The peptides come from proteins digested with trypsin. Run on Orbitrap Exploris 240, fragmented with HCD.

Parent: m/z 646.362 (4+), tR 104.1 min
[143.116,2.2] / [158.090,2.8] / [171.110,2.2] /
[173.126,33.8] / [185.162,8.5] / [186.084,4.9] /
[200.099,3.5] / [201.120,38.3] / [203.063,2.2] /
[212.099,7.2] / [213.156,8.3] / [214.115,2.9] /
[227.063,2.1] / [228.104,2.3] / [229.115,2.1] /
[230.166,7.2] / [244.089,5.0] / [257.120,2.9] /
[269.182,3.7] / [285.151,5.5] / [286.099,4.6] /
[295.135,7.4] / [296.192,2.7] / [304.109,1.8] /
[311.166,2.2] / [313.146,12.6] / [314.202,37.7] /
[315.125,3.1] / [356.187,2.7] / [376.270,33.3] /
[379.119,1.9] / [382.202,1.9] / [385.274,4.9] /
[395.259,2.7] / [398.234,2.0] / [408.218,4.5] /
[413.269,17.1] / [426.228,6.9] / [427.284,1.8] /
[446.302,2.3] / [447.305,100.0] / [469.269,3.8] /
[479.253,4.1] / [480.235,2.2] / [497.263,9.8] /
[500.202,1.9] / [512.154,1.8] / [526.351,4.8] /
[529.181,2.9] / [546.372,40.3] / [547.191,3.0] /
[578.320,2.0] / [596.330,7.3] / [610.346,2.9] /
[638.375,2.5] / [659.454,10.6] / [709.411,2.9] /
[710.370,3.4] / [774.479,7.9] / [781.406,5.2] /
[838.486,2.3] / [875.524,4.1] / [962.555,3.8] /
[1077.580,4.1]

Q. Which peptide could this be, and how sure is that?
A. SLLVIPNTLAVNAAQDSTDLVAK[+229.1629] (confidence 99%)

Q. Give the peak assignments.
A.
  143.116 int(AV-CO)
  158.090 int(NA-CO)
  171.110 int(AV)
  173.126 a2
  185.162 int(LV-CO)
  186.084 int(NA)
  200.099 int(AQ)
  201.120 b2
  203.063 int(DS)
  212.099 int(PN)
  213.156 int(LV)
  214.115 int(VN)
  229.115 int(DL)
  230.166 whole tag
  244.089 int(QD)
  257.120 int(NAA)
  285.151 int(AVN)
  286.099 int(DST-H2O)
  295.135 int(PNT-H2O)
  296.192 b3-H2O
  304.109 int(DST)
  313.146 int(PNT)
  314.202 b3
  315.125 int(AQD)
  356.187 int(AVNA)
  376.270 y1
  385.274 a4
  395.259 b4-H2O
  398.234 int(LAVN)
  413.269 b4
  426.228 int(IPNT)
  447.305 y2
  497.263 int(PNTLA)
  526.351 b5
  546.372 y3
  596.330 y21^4+
  659.454 y4
  774.479 y5
  838.486 b8
  875.524 y6
  962.555 y7
  1077.580 y8